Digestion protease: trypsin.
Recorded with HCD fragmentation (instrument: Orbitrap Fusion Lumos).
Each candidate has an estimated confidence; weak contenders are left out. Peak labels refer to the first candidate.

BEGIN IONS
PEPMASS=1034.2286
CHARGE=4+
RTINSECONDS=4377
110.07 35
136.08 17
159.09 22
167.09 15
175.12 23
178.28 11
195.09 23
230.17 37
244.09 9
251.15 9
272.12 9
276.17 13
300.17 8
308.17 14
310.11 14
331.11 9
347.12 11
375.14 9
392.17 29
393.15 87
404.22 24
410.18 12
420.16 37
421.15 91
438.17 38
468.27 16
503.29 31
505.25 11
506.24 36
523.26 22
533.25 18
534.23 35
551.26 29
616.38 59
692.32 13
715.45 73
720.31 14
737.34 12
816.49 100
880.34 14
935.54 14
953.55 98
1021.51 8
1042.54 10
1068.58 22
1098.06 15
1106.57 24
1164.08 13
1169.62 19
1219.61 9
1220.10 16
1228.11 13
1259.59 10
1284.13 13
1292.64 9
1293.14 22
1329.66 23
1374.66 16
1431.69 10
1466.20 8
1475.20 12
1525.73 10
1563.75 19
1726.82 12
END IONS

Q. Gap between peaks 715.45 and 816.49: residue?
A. Gap of 101.04 observed, consistent with residue mass 101.05 for threonine (T).

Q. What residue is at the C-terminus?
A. Arginine, written R.

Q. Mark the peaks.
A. 175.12 y_1 | 276.17 y_2 | 404.22 y_3 | 503.29 y_4 | 616.38 y_5 | 715.45 y_6 | 816.49 y_7 | 953.55 y_8 | 1068.58 y_9 | 1169.62 y_10 | 1329.66 y_11 | 1563.75 y_13 | 1726.82 y_14 | 1042.54 y_15 2+ | 1106.57 y_16 2+ | 1164.08 y_17 2+ | 1228.11 y_18 2+ | 1292.64 y_19 2+ | 244.09 b_2 | 438.17 b_4 | 551.26 b_5 | 737.34 b_6 | 935.54 y_8-H2O | 468.27 y_8-H2O 2+ | 1098.06 y_16-NH3 2+ | 1219.61 y_18-NH3 2+ | 1284.13 y_19-NH3 2+ | 1466.20 y_22-NH3 2+ | 420.16 b_4-H2O | 421.15 b_4-NH3 | 533.25 b_5-H2O | 534.23 b_5-NH3 | 720.31 b_6-NH3 | 880.34 b_7-NH3 | 410.18 a_4 | 523.26 a_5 | 167.09 GH-CO internal | 195.09 GH internal | 251.15 HL internal | 300.17 LW internal | 308.17 GHL internal | 310.11 DGH internal | 347.12 WC(cam) internal | 110.07 imm(H) | 136.08 imm(Y) | 159.09 imm(W) | 230.17 whole tag | 1220.10 y_18-NH3 2+ 13C | 1293.14 y_19 2+ 13C

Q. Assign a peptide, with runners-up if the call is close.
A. QDGHLWC(cam)STTSNYEQDQK(tmt)YSFC(cam)TDHTVLVQTR
Match confidence: 99%

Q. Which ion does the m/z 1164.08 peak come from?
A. The annotation at m/z 1164.08 is y_17 2+, which stands for the last 17 residues (DQKYSFCTDHTVLVQTR), charge 2+.

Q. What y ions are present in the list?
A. y1, y2, y3, y4, y5, y6, y7, y8, y9, y10, y11, y13, y14, y15, y16, y17, y18 and y19.